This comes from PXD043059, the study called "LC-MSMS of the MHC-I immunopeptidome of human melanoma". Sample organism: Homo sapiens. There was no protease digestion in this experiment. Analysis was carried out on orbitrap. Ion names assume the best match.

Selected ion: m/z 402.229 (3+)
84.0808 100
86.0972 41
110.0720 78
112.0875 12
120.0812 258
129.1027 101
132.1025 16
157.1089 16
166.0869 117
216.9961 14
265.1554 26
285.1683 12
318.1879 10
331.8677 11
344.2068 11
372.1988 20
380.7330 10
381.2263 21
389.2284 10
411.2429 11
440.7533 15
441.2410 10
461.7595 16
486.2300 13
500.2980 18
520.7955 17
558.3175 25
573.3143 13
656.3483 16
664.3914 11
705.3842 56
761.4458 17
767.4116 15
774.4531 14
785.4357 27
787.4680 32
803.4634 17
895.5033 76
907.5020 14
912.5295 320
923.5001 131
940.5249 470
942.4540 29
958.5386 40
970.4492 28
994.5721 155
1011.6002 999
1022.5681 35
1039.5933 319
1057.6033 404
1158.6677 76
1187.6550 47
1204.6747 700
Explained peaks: {"Imm-K-17": 84.0808, "Imm-H": 110.0720, "Imm-R-17": 112.0875, "Imm-F": 120.0812, "y1": 166.0869, "y2": 265.1554, "b2": 285.1683, "a3": 344.2068, "b3": 372.1988, "b7-18(2+)": 461.7595, "b4": 500.2980, "y4": 558.3175, "y5": 705.3842, "b6": 803.4634, "a7": 912.5295, "b7-17": 923.5001, "b7": 940.5249, "a8": 1011.6002, "b8-17": 1022.5681, "b8": 1039.5933, "prec": 1204.6747}
Match: RQSKFRHVF
Probability: 99%
Not ruled out: n/a
PTMs: none
Formula: C55H85N19O12
Explained intensity: 74%
Bond coverage: 7 of 8
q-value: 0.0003
Precursor neutral mass: 1203.665 Da
Order not fixed by the main ion series: R1-Q2